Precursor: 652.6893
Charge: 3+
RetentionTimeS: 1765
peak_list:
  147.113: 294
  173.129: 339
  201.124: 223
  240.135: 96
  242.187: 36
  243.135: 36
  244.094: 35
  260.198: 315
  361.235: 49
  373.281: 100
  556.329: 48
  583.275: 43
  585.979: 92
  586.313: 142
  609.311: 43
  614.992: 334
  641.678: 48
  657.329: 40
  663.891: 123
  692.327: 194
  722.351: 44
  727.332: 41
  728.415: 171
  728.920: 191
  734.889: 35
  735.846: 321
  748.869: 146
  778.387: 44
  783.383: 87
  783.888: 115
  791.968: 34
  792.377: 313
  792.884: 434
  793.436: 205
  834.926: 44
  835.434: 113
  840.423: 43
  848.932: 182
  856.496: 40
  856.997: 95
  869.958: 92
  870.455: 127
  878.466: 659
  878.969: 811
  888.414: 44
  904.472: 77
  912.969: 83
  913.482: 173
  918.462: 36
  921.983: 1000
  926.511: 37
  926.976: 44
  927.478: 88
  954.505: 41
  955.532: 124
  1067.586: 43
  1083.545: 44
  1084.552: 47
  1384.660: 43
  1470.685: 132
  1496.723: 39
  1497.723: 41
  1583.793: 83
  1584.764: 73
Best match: LSGNEESKRPENLEILK [98%]
PTMs: none
Chemical formula: C83H142N24O30
Error: +7.0 ppm
Bond coverage: 8 of 16
Source protein: PH domain-containing protein DDB_G0275795 (DDB_G0275795, Q1ZXL0)
Residues: 47-63
Organism: Dictyostelium discoideum
Termini: one end was not made by the enzyme
Residues the ladder does not order: G3-E5, S7-K8, R9-E14
Assigned peaks:
ion	m/z
y1	147.113
y2	260.198
y3	373.281
y9(2+)	556.329
y11(2+)	663.891
y12(2+)	728.415
y15(2+)	878.466
y15(3+)	585.979
y16(2+)	921.983
y16(3+)	614.992
b2	201.124
b15(2+)	848.932
y2-H2O	242.187
y15-NH3(2+)	869.958
y16-H2O(2+)	912.969
b3-H2O	240.135
b14-H2O(2+)	783.383
b15-NH3(2+)	840.423
a2	173.129
int. LE	243.135
int. NE	244.094
int. PENLE	583.275
y15(3+) iso1	586.313
y12(2+) iso1	728.920
b14-H2O(2+) iso1	783.888
y15-NH3(2+) iso1	870.455
y15(2+) iso1	878.969

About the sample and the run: The analysed material came from Dictyostelium discoideum. Proteolytic enzyme: trypsin. Fragmentation was carried out by HCD, with Q Exactive as the instrument.